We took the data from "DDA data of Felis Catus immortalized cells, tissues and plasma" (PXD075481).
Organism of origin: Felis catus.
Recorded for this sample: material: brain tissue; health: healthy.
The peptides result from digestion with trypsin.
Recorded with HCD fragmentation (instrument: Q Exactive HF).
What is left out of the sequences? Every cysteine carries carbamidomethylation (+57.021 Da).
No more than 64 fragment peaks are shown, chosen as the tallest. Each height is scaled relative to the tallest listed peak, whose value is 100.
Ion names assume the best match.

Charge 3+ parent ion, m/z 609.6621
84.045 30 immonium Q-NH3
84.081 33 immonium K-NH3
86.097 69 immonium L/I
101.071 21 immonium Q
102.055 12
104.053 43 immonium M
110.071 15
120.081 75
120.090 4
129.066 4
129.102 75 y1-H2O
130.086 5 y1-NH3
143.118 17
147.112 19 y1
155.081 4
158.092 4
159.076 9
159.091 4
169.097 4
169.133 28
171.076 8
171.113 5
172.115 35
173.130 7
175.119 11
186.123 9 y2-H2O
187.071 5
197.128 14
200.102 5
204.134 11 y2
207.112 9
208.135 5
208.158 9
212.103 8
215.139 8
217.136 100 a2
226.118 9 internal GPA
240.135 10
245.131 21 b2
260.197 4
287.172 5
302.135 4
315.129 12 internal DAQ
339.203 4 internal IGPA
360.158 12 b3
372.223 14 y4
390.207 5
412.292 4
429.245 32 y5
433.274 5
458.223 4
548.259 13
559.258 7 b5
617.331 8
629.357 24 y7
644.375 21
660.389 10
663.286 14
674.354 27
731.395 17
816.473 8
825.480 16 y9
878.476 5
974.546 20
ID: MLDAQVQTDPVSIGPAGK [90%]
Monoisotopic mass: 1825.9244 Da | Precursor mass error: +21.9 ppm | Bond coverage: 9 of 17 | Source protein: Brain enriched myelin associated protein 1 (BCAS1, A0ABI7WJK9) | Residues the ladder does not order: M1-L2, A4-Q5, V6-D9, P10-V11, S12-I13, P15-A16